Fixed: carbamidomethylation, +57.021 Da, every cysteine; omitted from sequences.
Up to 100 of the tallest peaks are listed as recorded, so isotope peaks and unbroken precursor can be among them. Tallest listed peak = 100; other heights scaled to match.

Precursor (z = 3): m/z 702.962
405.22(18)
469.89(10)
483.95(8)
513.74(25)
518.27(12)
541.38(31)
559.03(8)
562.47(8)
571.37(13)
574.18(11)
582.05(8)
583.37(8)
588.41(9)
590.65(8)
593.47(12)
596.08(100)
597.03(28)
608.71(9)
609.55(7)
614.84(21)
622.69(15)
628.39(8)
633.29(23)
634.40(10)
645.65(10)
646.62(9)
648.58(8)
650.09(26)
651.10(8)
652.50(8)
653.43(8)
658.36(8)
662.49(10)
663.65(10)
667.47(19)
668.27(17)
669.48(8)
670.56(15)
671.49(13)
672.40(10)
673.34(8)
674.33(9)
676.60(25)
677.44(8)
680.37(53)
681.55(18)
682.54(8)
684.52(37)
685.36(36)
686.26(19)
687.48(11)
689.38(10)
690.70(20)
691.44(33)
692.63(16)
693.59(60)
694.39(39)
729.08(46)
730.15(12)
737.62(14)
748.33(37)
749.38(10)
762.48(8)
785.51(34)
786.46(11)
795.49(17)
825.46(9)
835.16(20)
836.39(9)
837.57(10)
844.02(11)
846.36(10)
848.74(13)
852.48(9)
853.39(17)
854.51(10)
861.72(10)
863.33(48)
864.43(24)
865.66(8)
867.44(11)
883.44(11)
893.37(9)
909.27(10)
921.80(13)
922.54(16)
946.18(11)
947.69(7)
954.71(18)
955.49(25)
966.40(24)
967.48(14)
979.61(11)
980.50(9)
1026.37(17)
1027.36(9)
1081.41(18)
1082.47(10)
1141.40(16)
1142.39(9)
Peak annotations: 405.22 -> y3 +DDR; 518.27 -> y4 +L; 633.29 -> y5 +D; 748.33 -> y6 +D; 863.33 -> y7 +D; 1026.37 -> y8 +Y; 1141.40 -> y9 +D; 571.37 -> y9++; 853.39 -> b8; 966.40 -> b9 +I; 483.95 -> b9++; 1081.41 -> b10 +D; 541.38 -> b10++; 680.37 -> b12++ +YD; 795.49 -> b14++ +DD; 729.08 -> b13-H2O++; 634.40 -> y5 isotope; 749.38 -> y6 isotope; 854.51 -> b8 isotope; 864.43 -> y7 isotope; 967.48 -> b9 isotope; 1027.36 -> y8 isotope; 1082.47 -> b10 isotope; 1142.39 -> y9 isotope
Top candidate: VVDEHGSEIDYDDDLDDR
How sure: 0.99
PTMs: none
Formula: C86H127N23O39
Calculated mass: 2105.8662 Da
Taxon: Magallana gigas
Neutral mass: 2105.864 Da
Residues the ladder does not order: V1-E8, D16-R18

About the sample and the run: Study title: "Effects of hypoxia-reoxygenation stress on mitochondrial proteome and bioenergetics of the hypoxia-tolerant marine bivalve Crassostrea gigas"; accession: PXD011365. Organism(s): Magallana gigas. Sample conditions: material: gill mitochondria; extract: phosphoprotein-enriched mitochondrial proteins. Digested with trypsin. Expect fragment mass errors of up to 0.5 m/z.